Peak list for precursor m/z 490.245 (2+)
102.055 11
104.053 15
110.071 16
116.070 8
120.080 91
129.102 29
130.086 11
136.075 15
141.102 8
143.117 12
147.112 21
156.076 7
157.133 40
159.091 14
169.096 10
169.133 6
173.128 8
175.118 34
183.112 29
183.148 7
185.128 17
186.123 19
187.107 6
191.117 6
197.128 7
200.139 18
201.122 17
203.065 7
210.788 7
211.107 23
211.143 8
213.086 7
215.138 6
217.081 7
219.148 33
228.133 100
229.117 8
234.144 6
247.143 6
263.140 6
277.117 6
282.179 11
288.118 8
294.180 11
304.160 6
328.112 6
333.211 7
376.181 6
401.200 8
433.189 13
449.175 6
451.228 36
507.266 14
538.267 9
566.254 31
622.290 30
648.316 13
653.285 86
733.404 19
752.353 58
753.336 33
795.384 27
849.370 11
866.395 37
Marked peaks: 228.133 (b2), 120.080 (imm(F)), 653.285 (y5), 752.353 (y6), 866.395 (y7), 451.228 (y3), 175.118 (y1), 566.254 (y4), 211.107 (b2-NH3), 200.139 (a2), 849.370 (y7-NH3), 102.055 (imm(E)), 169.096 (internal VS-H2O), 203.065 (internal SD), 187.107 (internal VS), 277.117 (internal FE), 304.160 (y2)
Possible sequences:
  LNVSDFER (secure)
Theoretical neutral mass: 978.4771 Da
Intensity explained: 48%
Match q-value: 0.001
Precursor neutral mass: 978.475 Da
Residues the ladder does not order: none

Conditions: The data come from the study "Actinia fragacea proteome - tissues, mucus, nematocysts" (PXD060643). Sample from Actinia fragacea. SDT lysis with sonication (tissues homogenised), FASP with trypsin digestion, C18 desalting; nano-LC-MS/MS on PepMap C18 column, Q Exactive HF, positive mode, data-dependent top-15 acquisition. The sample: extract: SDT buffer protein extract, trypsin digest. Proteolytic enzyme: trypsin. Fragmentation was carried out by HCD, with Q Exactive HF as the instrument.